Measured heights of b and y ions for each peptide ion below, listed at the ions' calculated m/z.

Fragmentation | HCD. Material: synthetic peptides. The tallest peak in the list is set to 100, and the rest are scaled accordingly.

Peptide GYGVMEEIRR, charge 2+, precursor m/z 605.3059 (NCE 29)
m=175.119 h=100 y_1
m=221.092 h=31 b_2
m=278.114 h=72 b_3
m=377.182 h=26 b_4
m=417.219 h=20 y_6^2
m=444.304 h=26 y_3
m=466.753 h=10 y_7^2
m=495.263 h=52 y_8^2
m=573.347 h=22 y_4
m=576.795 h=18 y_9^2
m=702.389 h=16 y_5
m=766.308 h=4 b_7
m=833.430 h=68 y_6
m=989.520 h=18 y_8
m=1035.493 h=55 b_9

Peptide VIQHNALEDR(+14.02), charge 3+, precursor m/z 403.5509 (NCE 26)
m=189.135 h=34 y_1
m=213.160 h=17 b_2
m=296.664 h=5 b_5^2
m=304.162 h=39 y_2
m=332.182 h=4 b_6^2
m=433.204 h=88 y_3
m=434.717 h=94 y_7^2
m=478.277 h=1 b_4
m=498.746 h=26 y_8^2
m=546.288 h=55 y_4
m=555.289 h=92 y_9^2
m=592.320 h=8 b_5
m=617.325 h=41 y_5
m=663.357 h=24 b_6
m=731.368 h=100 y_6
m=868.427 h=39 y_7

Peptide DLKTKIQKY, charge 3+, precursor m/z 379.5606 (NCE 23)
m=182.081 h=7 y_1
m=229.118 h=8 b_2
m=276.163 h=8 y_4^2
m=310.176 h=4 y_2
m=340.211 h=3 y_5^2
m=350.224 h=4 b_6^2
m=357.213 h=1 b_3
m=390.734 h=29 y_6^2
m=438.235 h=8 y_3
m=454.782 h=100 y_7^2
m=458.261 h=3 b_4
m=478.300 h=11 b_8^2
m=511.324 h=11 y_8^2
m=551.319 h=7 y_4
m=586.356 h=4 b_5
m=679.414 h=1 y_5
m=780.461 h=3 y_6